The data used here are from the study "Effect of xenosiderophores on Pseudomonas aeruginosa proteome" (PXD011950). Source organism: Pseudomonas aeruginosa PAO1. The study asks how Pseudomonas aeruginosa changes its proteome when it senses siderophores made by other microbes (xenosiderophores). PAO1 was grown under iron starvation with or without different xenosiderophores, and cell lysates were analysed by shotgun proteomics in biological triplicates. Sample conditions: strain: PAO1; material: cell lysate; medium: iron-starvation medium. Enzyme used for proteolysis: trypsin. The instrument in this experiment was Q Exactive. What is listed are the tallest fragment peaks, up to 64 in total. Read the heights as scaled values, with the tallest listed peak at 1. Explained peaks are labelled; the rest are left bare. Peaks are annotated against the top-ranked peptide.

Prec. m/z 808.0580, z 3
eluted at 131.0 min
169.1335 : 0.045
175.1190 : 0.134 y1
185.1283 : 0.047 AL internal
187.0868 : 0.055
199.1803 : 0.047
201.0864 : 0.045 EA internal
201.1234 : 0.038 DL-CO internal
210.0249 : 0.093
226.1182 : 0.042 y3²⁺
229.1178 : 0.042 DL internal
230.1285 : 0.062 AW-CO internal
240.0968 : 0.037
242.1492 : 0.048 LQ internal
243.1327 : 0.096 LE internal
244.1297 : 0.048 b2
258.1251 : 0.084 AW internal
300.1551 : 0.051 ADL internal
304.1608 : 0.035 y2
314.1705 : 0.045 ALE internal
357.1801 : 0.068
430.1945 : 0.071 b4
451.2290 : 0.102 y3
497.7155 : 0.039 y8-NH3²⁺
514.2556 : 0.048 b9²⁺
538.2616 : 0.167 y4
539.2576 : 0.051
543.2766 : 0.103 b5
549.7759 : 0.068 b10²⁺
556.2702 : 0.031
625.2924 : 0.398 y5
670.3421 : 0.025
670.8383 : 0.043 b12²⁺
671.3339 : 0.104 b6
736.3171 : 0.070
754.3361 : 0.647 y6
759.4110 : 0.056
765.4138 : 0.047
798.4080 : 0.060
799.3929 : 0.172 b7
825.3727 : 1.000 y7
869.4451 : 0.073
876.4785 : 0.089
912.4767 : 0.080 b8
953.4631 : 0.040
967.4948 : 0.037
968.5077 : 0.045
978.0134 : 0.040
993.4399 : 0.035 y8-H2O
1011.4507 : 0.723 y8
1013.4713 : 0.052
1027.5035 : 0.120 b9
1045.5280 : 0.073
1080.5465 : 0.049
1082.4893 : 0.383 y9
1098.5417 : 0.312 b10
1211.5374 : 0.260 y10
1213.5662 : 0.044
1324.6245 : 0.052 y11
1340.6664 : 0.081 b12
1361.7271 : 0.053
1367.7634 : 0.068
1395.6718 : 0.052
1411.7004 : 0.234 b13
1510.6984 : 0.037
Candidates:
1) DKADLQQLDALEAWAESSFER | 0.99
Elemental formula: C105H160N28O38
Precursor error: +3.0 ppm
Protein: Aminoglycoside phosphotransferase domain-containing protein (PA4701, Q9HV96)
Species: Pseudomonas aeruginosa
Neutral mass: 2421.152 Da
Residues the ladder does not order: D1-K2, A3-D4